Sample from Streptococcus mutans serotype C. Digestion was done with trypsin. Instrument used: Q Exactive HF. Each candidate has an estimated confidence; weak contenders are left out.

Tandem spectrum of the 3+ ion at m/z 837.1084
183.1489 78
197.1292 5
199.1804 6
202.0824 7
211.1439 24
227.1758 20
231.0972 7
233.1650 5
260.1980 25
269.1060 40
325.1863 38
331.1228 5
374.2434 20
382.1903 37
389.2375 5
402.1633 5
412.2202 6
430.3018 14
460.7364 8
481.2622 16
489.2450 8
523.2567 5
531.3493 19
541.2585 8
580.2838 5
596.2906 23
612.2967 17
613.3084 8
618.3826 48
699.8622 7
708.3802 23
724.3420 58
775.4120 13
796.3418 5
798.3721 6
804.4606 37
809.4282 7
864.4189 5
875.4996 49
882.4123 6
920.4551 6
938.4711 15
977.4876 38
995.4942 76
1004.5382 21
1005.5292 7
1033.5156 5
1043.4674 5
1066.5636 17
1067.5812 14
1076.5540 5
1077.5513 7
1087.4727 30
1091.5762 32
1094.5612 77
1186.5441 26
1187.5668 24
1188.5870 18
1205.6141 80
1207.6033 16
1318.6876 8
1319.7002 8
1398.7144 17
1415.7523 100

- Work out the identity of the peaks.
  {"260.1980": "y2 +LK", "430.3018": "y4 +GI", "531.3493": "y5 +T", "618.3826": "y6 +S", "804.4606": "y7 +W", "875.4996": "y8 +A", "1004.5382": "y9 +E", "1091.5762": "y10 +S", "1205.6141": "y11 +N", "1318.6876": "y12 +I", "1415.7523": "y13 +P", "708.3802": "y13++", "269.1060": "b2 +MH", "382.1903": "b3 +L", "481.2622": "b4 +V", "596.2906": "b5 +D", "724.3420": "b6 +Q", "938.4711": "b8 +LT", "995.4942": "b9 +G", "1094.5612": "b10 +V", "1188.5870": "y11-NH3", "1398.7144": "y13-NH3", "699.8622": "y13-NH3++", "920.4551": "b8-H2O", "460.7364": "b8-H2O++", "977.4876": "b9-H2O", "489.2450": "b9-H2O++", "1076.5540": "b10-H2O", "1077.5513": "b10-NH3", "1066.5636": "a10", "183.1489": "int. PI-CO", "197.1292": "int. VP", "199.1804": "int. IL-CO", "202.0824": "int. NS", "211.1439": "int. PI", "227.1758": "int. IL", "325.1863": "int. PIN", "331.1228": "int. NSE", "402.1633": "int. NSEA", "412.2202": "int. PINS", "541.2585": "int. PINSE", "612.2967": "int. PINSEA", "1319.7002": "y12 iso1"}

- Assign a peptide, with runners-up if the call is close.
  MHLVDQLTGVPINSEAWSTGILK (confidence 0.99)

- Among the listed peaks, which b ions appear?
  b2, b3, b4, b5, b6, b8, b9 and b10.

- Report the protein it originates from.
  NADPH-dependent FMN reductase-like domain-containing protein (SMU_125, Q8DWD8), residues 140 to 162.